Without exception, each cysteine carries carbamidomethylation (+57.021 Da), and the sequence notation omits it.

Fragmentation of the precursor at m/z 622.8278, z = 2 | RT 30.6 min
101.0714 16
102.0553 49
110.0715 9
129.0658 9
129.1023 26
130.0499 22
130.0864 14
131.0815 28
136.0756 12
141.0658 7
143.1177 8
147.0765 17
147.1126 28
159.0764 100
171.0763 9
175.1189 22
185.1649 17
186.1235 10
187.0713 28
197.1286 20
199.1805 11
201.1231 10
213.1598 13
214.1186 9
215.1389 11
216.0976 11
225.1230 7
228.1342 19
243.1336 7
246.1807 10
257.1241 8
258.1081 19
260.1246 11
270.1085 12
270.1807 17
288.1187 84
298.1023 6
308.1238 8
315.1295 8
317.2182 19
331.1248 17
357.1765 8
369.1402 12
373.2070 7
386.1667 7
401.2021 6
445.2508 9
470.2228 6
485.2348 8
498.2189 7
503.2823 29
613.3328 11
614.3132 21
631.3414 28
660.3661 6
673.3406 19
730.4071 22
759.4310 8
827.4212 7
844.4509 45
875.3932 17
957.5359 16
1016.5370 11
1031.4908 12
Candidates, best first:
1. TGEINVQGEAVK (very strong)
Modifications: none
Error: +0.2 ppm
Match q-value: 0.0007
Source protein: Fructose-1,6-bisphosphatase class 1 (fbp, Q59943)
Position in protein: 70-81
Organism: Synechococcus elongatus
Precursor neutral mass: 1243.641 Da
Residues whose order the peaks leave open: T1-G2, G8-E9
Identified fragments: 101.07 immonium Q, 102.06 immonium E, 129.10 y1-H2O, 130.09 y1-NH3, 131.08 a2, 141.07 b2-H2O, 147.11 y1, 159.08 b2, 186.12 NV-CO internal, 187.07 GE internal, 214.12 NV internal, 215.14 EI-CO internal, 225.12 EI-H2O internal, 228.13 IN internal, 243.13 EI internal, 246.18 y2, 258.11 GEA internal, 260.12 a3, 270.11 b3-H2O, 288.12 b3, 315.13 QGE internal, 317.22 y3, 357.18 EIN internal, 373.21 a4, 386.17 QGEA internal, 401.20 b4, 498.22 b5-NH3, 503.28 y5, 613.33 y6-H2O, 614.31 b6, 631.34 y6, 730.41 y7, 827.42 y8-NH3, 844.45 y8, 957.54 y9

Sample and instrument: In terms of species, the sample is from Synechococcus elongatus PCC 7942 = FACHB-805. Recorded for this sample: strain: PCC 7942; material: isolated thylakoid membranes; genotype: wild type; medium: BG11; treatment: growth light (40 µmol photons m-2 s-1); time: 14 days. Enzymatic digestion was performed using trypsin. Run on Q Exactive.